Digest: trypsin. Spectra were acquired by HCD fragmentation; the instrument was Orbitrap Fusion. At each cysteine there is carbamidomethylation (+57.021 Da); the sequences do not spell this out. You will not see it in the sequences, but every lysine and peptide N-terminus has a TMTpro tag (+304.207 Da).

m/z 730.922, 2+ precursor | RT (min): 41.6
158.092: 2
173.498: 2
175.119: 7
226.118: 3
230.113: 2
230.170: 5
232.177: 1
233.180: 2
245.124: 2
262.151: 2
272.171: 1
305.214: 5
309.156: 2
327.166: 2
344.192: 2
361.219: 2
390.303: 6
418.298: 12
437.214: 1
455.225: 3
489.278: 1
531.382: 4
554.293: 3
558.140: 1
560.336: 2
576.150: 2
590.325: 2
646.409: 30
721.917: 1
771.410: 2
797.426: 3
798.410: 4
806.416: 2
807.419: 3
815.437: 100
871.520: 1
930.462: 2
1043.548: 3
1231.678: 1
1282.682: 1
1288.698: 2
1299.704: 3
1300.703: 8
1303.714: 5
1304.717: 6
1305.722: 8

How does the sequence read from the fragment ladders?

The neutral mass of the precursor (m/z 730.922, 2+) is 1459.829 Da.

y-ion ladder, read starting at the C-terminus, from H2O plus a proton (19.018):
y1 175.119: +156.101 = R
y2 262.151: +87.032 = S
y3 361.219: +99.068 = V
y4 489.278: +128.059 = Q
y5 590.325: +101.047 = T
y7 815.437: +225.112 = possibly P + Q
y8 930.462: +115.025 = D
y9 1043.548: +113.086 = L/I
MH+ minus the last y ion: 417.29 = L/I with the terminal +304.21

The b ions, taken from the N-terminus, build up from a proton (1.007):
b1 418.298: +417.291 = L/I with the terminal +304.21
b2 531.382: +113.084 = L/I
b3 646.409: +115.027 = D
b5 871.520: +225.111 = possibly P + Q

That gives LLD[gap 225.111]TQVSR; these steps do not settle the rest. L is written for L/I.

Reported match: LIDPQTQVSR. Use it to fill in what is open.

PQ weighs 225.111, for the gap of 225.111.
The peptide's calculated mass is 1459.832 Da.

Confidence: 99%
Fragment ions: {"175.119": "y1", "262.151": "y2", "361.219": "y3", "489.278": "y4", "590.325": "y5", "815.437": "y7", "930.462": "y8", "1043.548": "y9", "418.298": "b1", "531.382": "b2", "646.409": "b3", "871.520": "b5", "158.092": "y1-NH3", "245.124": "y2-NH3", "344.192": "y3-NH3", "797.426": "y7-H2O", "798.410": "y7-NH3", "390.303": "a1", "721.917": "precursor-H2O(2+)", "226.118": "int. PQ", "230.113": "int. QT", "309.156": "int. PQT-H2O", "327.166": "int. PQT", "455.225": "int. PQTQ", "554.293": "int. PQTQV", "305.214": "whole tag"}